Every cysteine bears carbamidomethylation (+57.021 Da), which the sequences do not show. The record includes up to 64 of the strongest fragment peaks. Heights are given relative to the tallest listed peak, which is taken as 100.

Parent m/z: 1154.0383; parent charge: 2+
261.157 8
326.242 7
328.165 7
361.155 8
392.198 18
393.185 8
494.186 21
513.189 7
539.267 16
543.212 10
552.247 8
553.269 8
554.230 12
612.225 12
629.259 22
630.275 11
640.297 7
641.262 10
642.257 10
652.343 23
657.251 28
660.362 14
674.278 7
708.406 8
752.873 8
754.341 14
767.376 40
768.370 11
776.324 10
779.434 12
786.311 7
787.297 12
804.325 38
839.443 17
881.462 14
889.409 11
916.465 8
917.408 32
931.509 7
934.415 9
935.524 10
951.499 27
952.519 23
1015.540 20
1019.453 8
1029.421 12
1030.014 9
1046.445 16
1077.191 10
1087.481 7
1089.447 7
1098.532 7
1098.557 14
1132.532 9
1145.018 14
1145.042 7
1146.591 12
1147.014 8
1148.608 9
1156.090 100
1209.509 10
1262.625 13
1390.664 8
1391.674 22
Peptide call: YNTDYFIEYFALDLFMNK
Assignment confidence: 99%
Modifications: none | Molecular formula: C111H151N21O31S | Calculated monoisotopic mass: 2306.0606 Da | Bond coverage: 12 of 17 | Protein match: Succinate dehydrogenase [ubiquinone] flavoprotein subunit, mitochondrial (XAT740_LOCUS10150, A0A814CG33) | Protein positions: 208-225
Peak annotations: 261.157 [y2]; 361.155 [b3-H2O]; 392.198 [y3]; 494.186 [b4]; 539.267 [y4]; 553.269 [internal YFIE]; 629.259 [a5]; 652.343 [y5]; 657.251 [b5]; 767.376 [y6]; 776.324 [a6]; 786.311 [b6-H2O]; 787.297 [b6-NH3]; 804.325 [b6]; 889.409 [a7]; 917.408 [b7]; 951.499 [y8]; 1029.421 [b8-NH3]; 1046.445 [b8]; 1098.557 [y9]; 1145.042 [p-H2O++]; 1209.509 [b9]; 1390.664 [y11]

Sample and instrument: The analysed material came from Adineta vaga. Experimental condition: material: whole animal soluble protein extract. For digestion, trypsin was used. Recorded on timsTOF Pro.